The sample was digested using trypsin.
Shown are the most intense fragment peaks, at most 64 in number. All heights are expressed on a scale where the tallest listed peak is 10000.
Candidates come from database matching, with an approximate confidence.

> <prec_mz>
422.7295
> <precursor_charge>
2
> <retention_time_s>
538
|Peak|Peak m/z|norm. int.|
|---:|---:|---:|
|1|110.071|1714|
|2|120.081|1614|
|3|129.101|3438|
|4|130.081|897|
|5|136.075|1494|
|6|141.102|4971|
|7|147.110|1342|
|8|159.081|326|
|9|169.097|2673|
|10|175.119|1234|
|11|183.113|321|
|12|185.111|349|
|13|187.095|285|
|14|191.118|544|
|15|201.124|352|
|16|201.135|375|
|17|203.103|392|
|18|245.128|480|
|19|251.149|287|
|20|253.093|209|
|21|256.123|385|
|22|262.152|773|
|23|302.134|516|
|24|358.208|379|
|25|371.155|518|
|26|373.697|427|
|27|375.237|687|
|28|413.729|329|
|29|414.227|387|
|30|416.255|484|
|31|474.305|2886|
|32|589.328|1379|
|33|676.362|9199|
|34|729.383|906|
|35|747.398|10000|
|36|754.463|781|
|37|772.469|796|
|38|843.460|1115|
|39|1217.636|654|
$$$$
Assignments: 175.12 -> y1 +R | 262.15 -> y2 +S | 375.24 -> y3 +L | 474.31 -> y4 +V | 589.33 -> y5 +D | 676.36 -> y6 +S | 747.40 -> y7 +A | 169.10 -> b2 +PA | 371.16 -> b4 +SD | 245.13 -> y2-NH3 | 358.21 -> y3-NH3 | 729.38 -> y7-H2O | 141.10 -> a2 | 413.73 -> precursor-H2O++ | 183.11 -> int. LS-H2O | 201.12 -> int. LS | 302.13 -> int. SDV
Potential peptides:
1. PASDVLSR (prob. 0.99)
PTMs: none; Precursor error: -0.7 ppm; Matched intensity: 67%; Backbone bonds with an ion: 7 of 7; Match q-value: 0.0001; Residues whose order the peaks leave open: none